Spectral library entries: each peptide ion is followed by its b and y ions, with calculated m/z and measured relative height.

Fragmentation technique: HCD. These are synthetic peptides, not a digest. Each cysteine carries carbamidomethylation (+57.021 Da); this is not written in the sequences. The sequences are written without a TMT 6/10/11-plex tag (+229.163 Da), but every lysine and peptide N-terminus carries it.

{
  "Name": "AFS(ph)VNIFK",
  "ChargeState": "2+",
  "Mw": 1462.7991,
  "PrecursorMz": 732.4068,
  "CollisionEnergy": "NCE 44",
  "mz_array": [301.207,376.276,448.276,523.344,636.428,750.471,849.540],
  "intensity_array": [100,65,33,59,18,17,5],
  "assignment": ["b(1)","y(1)","b(2)","y(2)","y(3)","y(4)","y(5)"]
}

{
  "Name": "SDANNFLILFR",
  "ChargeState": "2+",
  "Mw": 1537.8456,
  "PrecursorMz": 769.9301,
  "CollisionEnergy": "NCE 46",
  "mz_array": [175.119,317.202,322.187,432.229,435.271,503.266,548.355,617.309,661.440,731.352,808.508,878.421,922.551,991.505,1036.594,1104.589,1107.631,1222.658],
  "intensity_array": [74,16,16,68,13,24,8,51,6,100,4,39,2,12,2,1,12,2],
  "assignment": ["y(1)","b(1)","y(2)","b(2)","y(3)","b(3)","y(4)","b(4)","y(5)","b(5)","y(6)","b(6)","y(7)","b(7)","y(8)","b(8)","y(9)","y(10)"]
}

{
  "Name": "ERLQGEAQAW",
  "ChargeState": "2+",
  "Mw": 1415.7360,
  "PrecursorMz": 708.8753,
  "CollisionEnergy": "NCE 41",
  "mz_array": [205.097,276.134,359.213,407.243,471.764,507.283,515.314,571.312,628.398,813.478,942.521,1013.558,1058.538,1141.616],
  "intensity_array": [71,17,23,9,100,37,23,54,18,14,89,43,9,21],
  "assignment": ["y(1)","y(2)","b(1)","b(5)^2","b(6)^2","b(7)^2","b(2)","b(8)^2","b(3)","b(5)","b(6)","b(7)","y(9)","b(8)"]
}

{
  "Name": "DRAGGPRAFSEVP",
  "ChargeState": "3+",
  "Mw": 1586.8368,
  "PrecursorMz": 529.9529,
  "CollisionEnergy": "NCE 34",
  "mz_array": [116.071,215.139,251.153,345.197,470.270,622.331,622.839,687.360,736.894],
  "intensity_array": [71,4,2,5,2,2,6,100,18],
  "assignment": ["y(1)","y(2)","b(2)^2","b(1)","b(7)^2","y(12)^2","b(10)^2","b(11)^2","b(12)^2"]
}

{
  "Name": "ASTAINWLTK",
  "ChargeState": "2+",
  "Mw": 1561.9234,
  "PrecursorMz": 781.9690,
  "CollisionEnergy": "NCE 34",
  "mz_array": [301.207,376.276,388.239,477.323,489.287,560.324,590.407,673.408,776.487,787.451,890.530,973.530,1003.614,1074.651,1086.615,1175.699,1187.662,1262.731],
  "intensity_array": [41,58,31,72,51,100,46,59,34,91,48,43,19,14,24,9,10,19],
  "assignment": ["b(1)","y(1)","b(2)","y(2)","b(3)","b(4)","y(3)","b(5)","y(4)","b(6)","y(5)","b(7)","y(6)","y(7)","b(8)","y(8)","b(9)","y(9)"]
}

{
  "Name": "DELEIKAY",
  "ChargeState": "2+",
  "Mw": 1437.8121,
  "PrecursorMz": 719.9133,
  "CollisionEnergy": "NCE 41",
  "mz_array": [182.081,345.197,474.240,587.324,593.858,610.376,629.376,716.366,723.460,829.450,852.503,965.587,1094.630],
  "intensity_array": [1,25,39,30,14,20,6,100,13,32,8,7,8],
  "assignment": ["y(1)","b(1)","b(2)","b(3)","b(6)^2","y(3)","b(7)^2","b(4)","y(4)","b(5)","y(5)","y(6)","y(7)"]
}

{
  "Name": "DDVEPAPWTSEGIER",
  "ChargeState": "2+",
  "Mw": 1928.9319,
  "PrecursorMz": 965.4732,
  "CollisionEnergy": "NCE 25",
  "mz_array": [175.119,304.162,345.197,460.224,474.267,537.764,559.292,603.310,688.335,690.342,785.388,791.389,856.425,953.478,977.469,1074.521,1139.557,1242.611,1327.637,1371.654,1456.679,1470.722,1513.701,1585.749,1755.828],
  "intensity_array": [24,2,21,67,28,1,29,2,100,4,4,5,40,2,1,27,6,73,2,17,11,26,2,9,6],
  "assignment": ["y(1)","y(2)","b(1)","b(2)","y(4)","y(9)^2","b(3)","y(5)","b(4)","y(6)","b(5)","y(7)","b(6)","b(7)","y(8)","y(9)","b(8)","y(11)","b(10)","y(12)","b(11)","y(13)","b(12)","y(14)","b(14)"]
}

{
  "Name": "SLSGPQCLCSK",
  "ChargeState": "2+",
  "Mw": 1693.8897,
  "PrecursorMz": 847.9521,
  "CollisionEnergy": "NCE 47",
  "mz_array": [317.202,376.276,430.286,463.308,517.318,574.340,623.338,671.393,736.422,799.451,896.453,959.482,1024.512],
  "intensity_array": [100,19,32,19,33,26,16,2,6,7,3,3,1],
  "assignment": ["b(1)","y(1)","b(2)","y(2)","b(3)","b(4)","y(3)","b(5)","y(4)","b(6)","y(5)","b(7)","y(6)"]
}

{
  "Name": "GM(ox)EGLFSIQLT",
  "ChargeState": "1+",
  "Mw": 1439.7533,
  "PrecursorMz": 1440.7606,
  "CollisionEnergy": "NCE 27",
  "mz_array": [434.227,563.270,620.291,733.375,880.444,967.476,1080.560,1208.618,1321.702],
  "intensity_array": [3,11,4,24,46,36,67,70,100],
  "assignment": ["b(2)","b(3)","b(4)","b(5)","b(6)","b(7)","b(8)","b(9)","b(10)"]
}

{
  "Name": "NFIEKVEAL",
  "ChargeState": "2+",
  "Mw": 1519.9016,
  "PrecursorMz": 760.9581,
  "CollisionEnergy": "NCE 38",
  "mz_array": [132.102,203.139,344.213,491.282,545.837,595.371,604.366,659.892,695.411,733.408,788.508,917.551,1030.635,1177.703,1189.734],
  "intensity_array": [2,2,54,45,52,39,33,100,35,31,20,20,10,10,1],
  "assignment": ["y(1)","y(2)","b(1)","b(2)","b(5)^2","b(6)^2","b(3)","b(7)^2","b(8)^2","b(4)","y(5)","y(6)","y(7)","y(8)","b(6)"]
}

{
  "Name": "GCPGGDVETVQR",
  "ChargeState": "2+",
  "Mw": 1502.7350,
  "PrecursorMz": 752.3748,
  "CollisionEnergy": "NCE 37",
  "mz_array": [175.119,287.192,303.178,402.246,447.222,503.294,529.267,544.275,601.297,609.283,632.336,658.318,731.405,773.345,846.432,872.413,903.453,960.474,1001.456,1057.527,1102.504,1201.572,1217.558,1329.631],
  "intensity_array": [74,43,15,9,100,44,5,2,8,1,7,8,76,90,3,17,4,7,24,44,14,8,6,9],
  "assignment": ["y(1)","b(1)","y(2)","y(3)","b(2)","y(4)","y(10)^2","b(3)","b(4)","y(11)^2","y(5)","b(5)","y(6)","b(6)","y(7)","b(7)","y(8)","y(9)","b(8)","y(10)","b(9)","b(10)","y(11)","b(11)"]
}

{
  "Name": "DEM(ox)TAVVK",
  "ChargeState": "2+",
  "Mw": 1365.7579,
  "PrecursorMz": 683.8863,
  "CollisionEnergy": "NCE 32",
  "mz_array": [345.197,376.276,474.240,475.344,574.413,621.275,645.450,722.323,746.497,793.360,892.428,991.497,1022.575],
  "intensity_array": [58,100,58,70,38,19,75,11,30,16,29,20,8],
  "assignment": ["b(1)","y(1)","b(2)","y(2)","y(3)","b(3)","y(4)","b(4)","y(5)","b(5)","b(6)","b(7)","y(7)"]
}